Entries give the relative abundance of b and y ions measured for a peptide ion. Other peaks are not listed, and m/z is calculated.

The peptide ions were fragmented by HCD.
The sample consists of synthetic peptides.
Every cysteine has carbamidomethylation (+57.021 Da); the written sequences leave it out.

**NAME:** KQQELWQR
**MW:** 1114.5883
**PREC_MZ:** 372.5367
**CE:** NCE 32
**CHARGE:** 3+
(175.119 42%) (y1)
(245.132 2%) (y3²⁺)
(257.161 12%) (b2)
(303.178 52%) (y2)
(385.219 15%) (b3)
(489.257 100%) (y3)
(514.262 22%) (b4)
(602.341 12%) (y4)
(627.346 4%) (b5)
//

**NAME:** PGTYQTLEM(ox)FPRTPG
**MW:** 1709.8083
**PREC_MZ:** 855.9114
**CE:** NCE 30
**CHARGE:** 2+
(155.081 47%) (b2)
(173.092 46%) (y2)
(256.129 69%) (b3)
(419.193 35%) (b4)
(527.294 100%) (y5)
(547.251 37%) (b5)
(648.299 15%) (b6)
(674.362 40%) (y6)
(719.345 18%) (b12²⁺)
(761.383 21%) (b7)
(769.869 24%) (b13²⁺)
(821.397 39%) (y7)
(950.440 44%) (y8)
(1063.524 48%) (y9)
(1164.572 58%) (y10)
(1292.630 41%) (y11)
//

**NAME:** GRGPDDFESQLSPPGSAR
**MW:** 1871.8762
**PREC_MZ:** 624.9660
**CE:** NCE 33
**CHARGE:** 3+
(175.119 7%) (y1)
(214.130 2%) (b2)
(244.135 8%) (y5²⁺)
(292.661 32%) (y6²⁺)
(336.177 3%) (y7²⁺)
(373.167 4%) (b7²⁺)
(390.210 5%) (y4)
(437.688 7%) (b8²⁺)
(481.204 8%) (b9²⁺)
(483.231 8%) (b5)
(487.262 39%) (y5)
(545.233 5%) (b10²⁺)
(584.315 100%) (y6)
(598.258 24%) (b6)
(601.775 4%) (b11²⁺)
(671.347 82%) (y7)
(745.326 16%) (b7)
(784.431 30%) (y8)
(874.369 27%) (b8)
(912.490 3%) (y9)
(961.401 9%) (b9)
(999.522 3%) (y10)
(1089.460 23%) (b10)
(1202.544 4%) (b11)
(1289.576 4%) (b12)
//

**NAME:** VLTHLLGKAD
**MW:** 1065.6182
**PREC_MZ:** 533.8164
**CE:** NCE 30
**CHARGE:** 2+
(134.045 6%) (y1)
(205.082 28%) (y2)
(213.160 46%) (b2)
(314.207 15%) (b3)
(333.177 10%) (y3)
(377.216 56%) (y7²⁺)
(390.198 34%) (y4)
(427.740 100%) (y8²⁺)
(431.779 19%) (b8²⁺)
(451.266 14%) (b4)
(467.298 51%) (b9²⁺)
(484.282 36%) (y9²⁺)
(503.282 31%) (y5)
(564.350 28%) (b5)
(616.366 43%) (y6)
(677.434 29%) (b6)
(734.456 14%) (b7)
(753.425 33%) (y7)
(854.473 48%) (y8)
(862.551 9%) (b8)
//